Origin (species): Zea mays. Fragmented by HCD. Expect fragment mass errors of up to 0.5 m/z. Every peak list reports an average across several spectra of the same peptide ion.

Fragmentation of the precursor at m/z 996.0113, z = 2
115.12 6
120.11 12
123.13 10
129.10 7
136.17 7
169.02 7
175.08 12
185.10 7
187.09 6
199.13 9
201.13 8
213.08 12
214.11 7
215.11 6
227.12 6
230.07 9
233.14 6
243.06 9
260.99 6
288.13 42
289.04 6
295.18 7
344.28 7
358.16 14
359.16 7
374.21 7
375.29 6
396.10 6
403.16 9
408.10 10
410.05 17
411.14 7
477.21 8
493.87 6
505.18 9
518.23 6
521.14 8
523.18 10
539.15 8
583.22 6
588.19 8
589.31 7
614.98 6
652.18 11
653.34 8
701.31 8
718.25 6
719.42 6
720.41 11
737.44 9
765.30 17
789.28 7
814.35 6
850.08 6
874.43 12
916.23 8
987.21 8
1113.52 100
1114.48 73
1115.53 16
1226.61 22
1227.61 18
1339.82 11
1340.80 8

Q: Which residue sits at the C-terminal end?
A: R, that is, arginine.

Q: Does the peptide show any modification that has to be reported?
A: Yes, modified as follows: oxidation on M5.

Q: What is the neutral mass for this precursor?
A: A neutral mass of 1990.008 Da follows from (m/z − 1.00728) × 2.

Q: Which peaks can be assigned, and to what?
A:
120.11	F immonium
175.08	y1
243.06	b2
288.13	y2
358.16	b3
403.16	y3
477.21	a4
505.18	b4
518.23	y4
652.18	b5
701.31	y6-NH3
718.25	y6
765.30	b6
789.28	y7
987.21	prec-H2O++
1113.52	y10
1114.48	y10 isotope
1226.61	y11
1227.61	y11 isotope
1339.82	y12
1340.80	y12 isotope

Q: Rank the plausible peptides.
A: LEDFM[+15.9949]ILPNLASIDDIR
Match probability: 0.99